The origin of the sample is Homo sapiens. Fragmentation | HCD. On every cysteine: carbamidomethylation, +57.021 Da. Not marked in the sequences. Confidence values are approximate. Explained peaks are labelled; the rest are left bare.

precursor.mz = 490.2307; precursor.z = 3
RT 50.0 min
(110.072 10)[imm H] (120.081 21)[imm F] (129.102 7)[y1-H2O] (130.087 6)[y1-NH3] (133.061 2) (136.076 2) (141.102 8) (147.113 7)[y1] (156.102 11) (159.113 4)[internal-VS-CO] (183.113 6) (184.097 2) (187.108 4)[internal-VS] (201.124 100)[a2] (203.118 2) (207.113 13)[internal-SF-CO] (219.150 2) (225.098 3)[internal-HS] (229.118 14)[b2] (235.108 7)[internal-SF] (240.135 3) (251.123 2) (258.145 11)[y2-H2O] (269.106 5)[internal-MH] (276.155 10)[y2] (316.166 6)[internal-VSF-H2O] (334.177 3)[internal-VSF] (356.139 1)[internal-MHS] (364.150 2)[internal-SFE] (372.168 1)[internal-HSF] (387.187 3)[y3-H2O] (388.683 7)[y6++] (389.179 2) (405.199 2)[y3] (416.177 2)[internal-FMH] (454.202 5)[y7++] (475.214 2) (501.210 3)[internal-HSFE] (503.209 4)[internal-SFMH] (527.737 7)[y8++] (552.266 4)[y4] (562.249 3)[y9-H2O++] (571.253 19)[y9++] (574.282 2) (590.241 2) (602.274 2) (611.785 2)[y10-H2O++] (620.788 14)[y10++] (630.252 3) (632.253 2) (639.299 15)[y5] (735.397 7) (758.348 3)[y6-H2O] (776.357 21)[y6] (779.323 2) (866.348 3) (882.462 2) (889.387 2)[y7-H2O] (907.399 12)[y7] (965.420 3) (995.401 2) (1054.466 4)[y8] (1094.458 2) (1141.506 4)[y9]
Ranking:
1. DIVSFMHSFEEK 99%
PTMs: none
Chemical formula: C66H97N15O21S
Calculated mass: 1467.6704 Da
Matched intensity: 83%
From protein: FAS-associated factor 2 (FAF2, Q96CS3)
Species: Homo sapiens